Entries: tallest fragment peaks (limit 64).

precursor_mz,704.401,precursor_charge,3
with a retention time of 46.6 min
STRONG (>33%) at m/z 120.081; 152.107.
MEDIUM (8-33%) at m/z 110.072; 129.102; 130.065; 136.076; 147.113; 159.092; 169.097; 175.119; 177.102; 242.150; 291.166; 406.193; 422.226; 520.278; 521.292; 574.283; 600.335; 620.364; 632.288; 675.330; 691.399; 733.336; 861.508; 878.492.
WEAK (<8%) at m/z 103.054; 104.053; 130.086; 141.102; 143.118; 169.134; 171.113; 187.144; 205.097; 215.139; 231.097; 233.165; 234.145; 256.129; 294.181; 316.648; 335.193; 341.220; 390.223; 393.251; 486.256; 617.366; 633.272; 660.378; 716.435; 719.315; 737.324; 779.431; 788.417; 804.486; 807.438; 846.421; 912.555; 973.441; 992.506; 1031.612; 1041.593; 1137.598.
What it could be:
1) KDELPK[Crotonyl]VMAGLGIAVVSTSK (confidence 0.98)
Explained intensity: 26%
Backbone bonds with an ion: 14 of 19
Source protein: Small ribosomal subunit protein uS8 (rpsH, P0A7W9)
Location: 89-108
Neutral mass: 2110.181 Da
Residues the ladder does not order: K1-L4, P5-K6, M8-A9
Ions assigned:
m/z 147.113: y1
m/z 234.145: y2
m/z 335.193: y3
m/z 422.226: y4
m/z 521.292: y5
m/z 620.364: y6
m/z 691.399: y7
m/z 804.486: y8
m/z 861.508: y9
m/z 1031.612: y11
m/z 486.256: b4
m/z 779.431: b6
m/z 390.223: b6 2+
m/z 878.492: b7
m/z 1137.598: b10
m/z 129.102: y1-H2O
m/z 130.086: y1-NH3
m/z 992.506: b8-NH3
m/z 242.150: internal AGL
m/z 341.220: internal GLGI
m/z 393.251: internal PK[Crotonyl]V
m/z 104.053: M immonium

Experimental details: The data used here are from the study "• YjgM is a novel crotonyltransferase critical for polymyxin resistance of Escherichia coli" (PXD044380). Sampled organism(s): Escherichia coli. Experimental condition: material: whole-cell protein; genotype: wild type; extract: crotonyl-lysine peptide enrichment. Proteolysis was carried out with trypsin. Spectra were acquired by HCD fragmentation; the instrument was Q Exactive.